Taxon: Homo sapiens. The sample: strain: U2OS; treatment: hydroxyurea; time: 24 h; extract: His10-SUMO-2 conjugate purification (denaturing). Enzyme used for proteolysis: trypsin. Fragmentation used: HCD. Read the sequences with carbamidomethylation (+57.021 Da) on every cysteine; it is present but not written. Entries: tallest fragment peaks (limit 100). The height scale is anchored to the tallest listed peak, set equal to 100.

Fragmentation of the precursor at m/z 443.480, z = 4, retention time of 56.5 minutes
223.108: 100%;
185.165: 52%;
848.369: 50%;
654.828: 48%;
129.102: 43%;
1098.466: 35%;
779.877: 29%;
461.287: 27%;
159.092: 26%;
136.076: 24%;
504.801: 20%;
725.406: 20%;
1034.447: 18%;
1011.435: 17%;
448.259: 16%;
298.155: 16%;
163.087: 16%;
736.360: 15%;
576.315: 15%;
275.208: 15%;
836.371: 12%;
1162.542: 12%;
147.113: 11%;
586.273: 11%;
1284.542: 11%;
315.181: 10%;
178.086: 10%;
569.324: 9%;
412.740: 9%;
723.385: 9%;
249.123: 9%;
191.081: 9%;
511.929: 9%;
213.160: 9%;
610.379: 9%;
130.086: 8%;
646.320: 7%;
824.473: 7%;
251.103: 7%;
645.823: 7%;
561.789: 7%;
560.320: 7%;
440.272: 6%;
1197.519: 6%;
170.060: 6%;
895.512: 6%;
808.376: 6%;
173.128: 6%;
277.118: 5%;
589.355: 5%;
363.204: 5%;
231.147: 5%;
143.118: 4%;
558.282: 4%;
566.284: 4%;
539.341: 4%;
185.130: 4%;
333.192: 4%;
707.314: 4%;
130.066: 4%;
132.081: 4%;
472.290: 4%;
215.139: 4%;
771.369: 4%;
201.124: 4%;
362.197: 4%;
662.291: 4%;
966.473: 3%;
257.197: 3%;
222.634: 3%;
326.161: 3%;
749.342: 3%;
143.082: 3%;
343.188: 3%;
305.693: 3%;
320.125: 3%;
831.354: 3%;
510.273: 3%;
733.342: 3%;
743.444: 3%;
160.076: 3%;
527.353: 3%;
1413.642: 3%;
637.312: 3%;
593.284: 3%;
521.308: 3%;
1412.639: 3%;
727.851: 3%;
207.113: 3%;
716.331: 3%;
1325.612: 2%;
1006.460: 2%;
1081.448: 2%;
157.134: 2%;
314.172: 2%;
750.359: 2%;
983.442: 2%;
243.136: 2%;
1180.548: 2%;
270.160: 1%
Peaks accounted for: 147.113 = y1 +K, 275.208 = y2 +K, 461.287 = y3 +W, 231.147 = y3^2+, 576.315 = y4 +D, 723.385 = y5 +F, 362.197 = y5^2+, 966.473 = y7 +NE, 561.789 = y8^2+ +R, 654.828 = y9^2+ +W, 736.360 = y10^2+ +Y, 779.877 = y11^2+ +S, 213.160 = b2 +VI, 129.102 = y1-18, 130.086 = y1-17, 257.197 = y2-18, 222.634 = y3-17^2+, 645.823 = y9-18^2+, 646.320 = y9-17^2+, 727.851 = y10-17^2+, 771.369 = y11-17^2+, 185.165 = a2, 586.273 = internal WRNE, 593.284 = internal SYWR, 136.076 = immonium Y, 159.092 = immonium W
Best candidate: VISYWRNEFDWKK, 0.99
Modifications: none
Chemical formula: C85H119N21O21
Calculated monoisotopic mass: 1769.8889 Da
Source protein: Epoxide hydrolase 1 (EPHX1, P07099)
Residues: 93-105
Precursor neutral mass: 1769.891 Da